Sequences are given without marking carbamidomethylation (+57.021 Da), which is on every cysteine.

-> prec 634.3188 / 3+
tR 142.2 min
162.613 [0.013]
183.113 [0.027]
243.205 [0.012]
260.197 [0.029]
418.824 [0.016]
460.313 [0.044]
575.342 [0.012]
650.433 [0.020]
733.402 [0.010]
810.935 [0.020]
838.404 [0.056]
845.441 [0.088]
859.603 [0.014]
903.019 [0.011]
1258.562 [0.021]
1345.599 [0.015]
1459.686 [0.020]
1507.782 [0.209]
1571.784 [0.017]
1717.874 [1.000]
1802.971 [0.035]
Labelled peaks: 260.197 (y2 +LK), 460.313 (y4 +SL), 575.342 (y5 +D), 733.402 (y7 +SA), 1507.782 (y14), 810.935 (y15^2 +L), 845.441 (y16-H3PO4^2), 183.113 (b2-H3PO4)
Best match: LS(+79.97)LGGERLDFSADSLLK
Reliability: 90%
PTMs: phosphorylation on S2; Theoretical neutral mass: 1899.9343 Da; Error: +0.1 ppm; Bond coverage: 6 of 16; Protein match: Glial fibrillary acidic protein (LOC113047237, A0A6P6JXJ1); Residues: 55-71; Precursor neutral mass: 1899.935 Da; Residues whose order the peaks leave open: L1-S2, G4-F10, S11-A12, S14-L15, L16-K17

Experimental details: Taxon: Carassius carassius. Recorded for this sample: material: brain; extract: phosphopeptides (TiO2 enrichment). Digest: trypsin. Measurements were performed with Q Exactive as the instrument.